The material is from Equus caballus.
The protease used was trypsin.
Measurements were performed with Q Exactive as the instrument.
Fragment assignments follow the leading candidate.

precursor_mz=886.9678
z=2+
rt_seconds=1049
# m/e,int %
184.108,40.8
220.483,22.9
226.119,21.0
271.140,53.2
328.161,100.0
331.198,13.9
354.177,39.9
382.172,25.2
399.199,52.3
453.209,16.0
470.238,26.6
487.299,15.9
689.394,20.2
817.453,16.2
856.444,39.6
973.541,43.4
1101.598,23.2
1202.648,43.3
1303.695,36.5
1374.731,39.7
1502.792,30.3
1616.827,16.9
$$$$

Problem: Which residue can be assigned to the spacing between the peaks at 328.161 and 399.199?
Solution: Between the peaks lies a gap of 71.038, matching alanine (A), for which the residue mass is 71.037.

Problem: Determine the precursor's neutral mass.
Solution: (m/z − 1.00728) × 2 = 1771.921 Da.

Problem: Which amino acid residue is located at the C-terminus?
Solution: Lysine (K)

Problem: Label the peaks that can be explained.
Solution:
271.14,b2
328.16,b3
331.20,y3
382.17,b4-NH3
399.20,b4
453.21,b5-NH3
470.24,b5
487.30,y4
689.39,y6
817.45,y7
973.54,y9
1101.60,y10
1202.65,y11
1303.70,y12
1374.73,y13
1502.79,y15
1616.83,y16

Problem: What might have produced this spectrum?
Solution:
1. [Carbamidomethyl]-VNGAATTQGVQTTRPSK | good

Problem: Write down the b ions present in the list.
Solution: b2, b3, b4 and b5.

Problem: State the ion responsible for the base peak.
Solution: m/z 328.161 is b3: the first 3 residues (VNG), charge 1+.

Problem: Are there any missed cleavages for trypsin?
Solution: None were missed.

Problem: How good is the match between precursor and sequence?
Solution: Calc. m/z 886.9661, error +1.9 ppm.